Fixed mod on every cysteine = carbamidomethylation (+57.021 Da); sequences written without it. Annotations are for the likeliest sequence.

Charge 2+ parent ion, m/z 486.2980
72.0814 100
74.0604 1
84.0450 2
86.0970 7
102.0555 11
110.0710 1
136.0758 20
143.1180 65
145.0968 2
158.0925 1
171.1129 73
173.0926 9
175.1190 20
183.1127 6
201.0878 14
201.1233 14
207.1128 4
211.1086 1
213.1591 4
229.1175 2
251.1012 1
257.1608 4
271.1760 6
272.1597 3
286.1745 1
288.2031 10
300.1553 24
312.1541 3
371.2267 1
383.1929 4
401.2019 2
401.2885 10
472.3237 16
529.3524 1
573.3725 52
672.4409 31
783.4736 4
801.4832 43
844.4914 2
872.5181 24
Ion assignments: imm. V 72.0814, imm. T 74.0604, imm. E-H2O 84.0450, imm. L/I 86.0970, imm. E 102.0555, a2 143.1180, internal TA-CO 145.0968, y1-NH3 158.0925, b2 171.1129, internal TA 173.0926, y1 175.1190, internal VT-H2O 183.1127, internal AE 201.0878, internal VT 201.1233, internal EV-H2O 211.1086, internal EV 229.1175, y2-NH3 271.1760, a3 272.1597, internal TAI 286.1745, y2 288.2031, b3 300.1553, internal AEVT 401.2019, y3 401.2885, y4 472.3237, y5 573.3725, y6 672.4409, y7-H2O 783.4736, y7 801.4832, y8 872.5181
Best hit: VAEVTAILR
Match probability: 0.99
PTMs: none
Elemental formula: C43H78N12O13
Monoisotopic mass: 970.5811 Da
Matched intensity: 92%
Backbone bonds with an ion: 8 of 8
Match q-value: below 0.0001
Source protein: Probable cell division protein WhiA (whiA, A0AAJ5VDP6)
Residues: 23-31
Precursor neutral mass: 970.581 Da
Order not fixed by the main ion series: none

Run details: Organism: Microbacterium sp. Sample details: strain: HG3. For digestion, trypsin was used. Acquired on Q Exactive HF.